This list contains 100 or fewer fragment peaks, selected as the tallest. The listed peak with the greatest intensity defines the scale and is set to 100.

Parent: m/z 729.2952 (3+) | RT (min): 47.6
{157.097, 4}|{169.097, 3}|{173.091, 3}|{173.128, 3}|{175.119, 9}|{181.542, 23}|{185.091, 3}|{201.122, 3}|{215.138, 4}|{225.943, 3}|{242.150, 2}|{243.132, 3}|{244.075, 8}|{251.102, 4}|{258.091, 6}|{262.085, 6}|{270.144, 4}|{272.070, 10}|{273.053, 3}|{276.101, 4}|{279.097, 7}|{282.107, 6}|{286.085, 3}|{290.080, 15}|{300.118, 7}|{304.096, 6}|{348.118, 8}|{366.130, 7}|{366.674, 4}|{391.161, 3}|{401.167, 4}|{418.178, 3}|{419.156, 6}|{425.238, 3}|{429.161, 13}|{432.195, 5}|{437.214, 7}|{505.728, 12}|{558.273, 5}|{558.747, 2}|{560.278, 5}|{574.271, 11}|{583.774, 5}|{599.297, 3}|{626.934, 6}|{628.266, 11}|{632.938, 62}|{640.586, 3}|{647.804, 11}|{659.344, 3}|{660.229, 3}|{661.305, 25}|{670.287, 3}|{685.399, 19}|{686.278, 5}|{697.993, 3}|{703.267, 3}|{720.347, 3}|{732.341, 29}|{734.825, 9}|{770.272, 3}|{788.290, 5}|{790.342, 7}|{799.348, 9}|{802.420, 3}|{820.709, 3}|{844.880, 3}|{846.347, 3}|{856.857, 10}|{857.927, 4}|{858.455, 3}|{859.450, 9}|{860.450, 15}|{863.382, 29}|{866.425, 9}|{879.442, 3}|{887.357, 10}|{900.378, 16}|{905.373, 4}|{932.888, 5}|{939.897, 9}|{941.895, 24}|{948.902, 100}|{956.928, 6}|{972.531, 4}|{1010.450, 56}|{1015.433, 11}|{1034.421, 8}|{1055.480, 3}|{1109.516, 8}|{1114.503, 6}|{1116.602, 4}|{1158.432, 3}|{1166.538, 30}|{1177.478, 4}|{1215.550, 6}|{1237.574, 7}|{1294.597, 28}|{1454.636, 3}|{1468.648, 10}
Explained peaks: 157.10 = int(GV), 175.12 = y_1, 185.09 = int(PS), 258.09 = int(C[Carbamidomethyl]P), 262.09 = a_2, 272.07 = b_2-H2O, 276.10 = int(EC[Propionamide]-CO), 282.11 = int(PSD-H2O), 286.09 = int(EC[Propionamide]-H2O), 290.08 = b_2, 300.12 = int(PSD), 304.10 = int(EC[Propionamide]), 366.67 = y_6^2, 429.16 = int(PSDE), 432.20 = y_7^2, 437.21 = y_3, 505.73 = y_8^2, 574.27 = y_4, 583.77 = y_10^2, 632.94 = y_17^3, 647.80 = y_12^2, 660.23 = int(PSDEC[Propionamide]G), 661.31 = y_5, 686.28 = y_18^3, 732.34 = y_6, 734.83 = y_13^2, 790.34 = y_14-H2O^2, 799.35 = y_14^2, 856.86 = y_15^2, 863.38 = y_7, 900.38 = y_16^2, 939.90 = y_17-H2O^2, 948.90 = y_17^2, 1010.45 = y_8, 1109.52 = y_9, 1166.54 = y_10, 1237.57 = y_11, 1294.60 = y_12, 1468.65 = y_13
Candidate sequences:
* EC[Carbamidomethyl]PSDEC[Propionamide]GAGVFMASHFDR | highly likely
Calculated mass: 2184.8663 Da; Mass error: -1.2 ppm; Bond coverage: 17 of 18; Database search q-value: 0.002; Protein: Ubiquitin-ribosomal protein eS31 fusion protein (RPS27A, P62979); Protein's organism: Homo sapiens; Neutral mass: 2184.864 Da; Order not fixed by the main ion series: F17-D18

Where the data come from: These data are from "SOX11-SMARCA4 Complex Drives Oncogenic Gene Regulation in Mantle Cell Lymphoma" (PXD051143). Species sampled: Homo sapiens. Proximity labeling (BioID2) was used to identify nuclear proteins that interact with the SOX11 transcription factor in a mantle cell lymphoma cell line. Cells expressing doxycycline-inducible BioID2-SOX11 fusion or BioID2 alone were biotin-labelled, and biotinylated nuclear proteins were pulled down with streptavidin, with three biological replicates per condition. Sample details: strain: JVM2; material: nuclear protein extract; genotype: BioID2-SOX11 fusion; treatment: doxycycline 0.1 ug/mL and biotin 50 uM; time: 24 h; extract: streptavidin pull-down of biotinylated proteins. Digestion of the proteins employed trypsin. Acquisition: HCD on Orbitrap Fusion Lumos.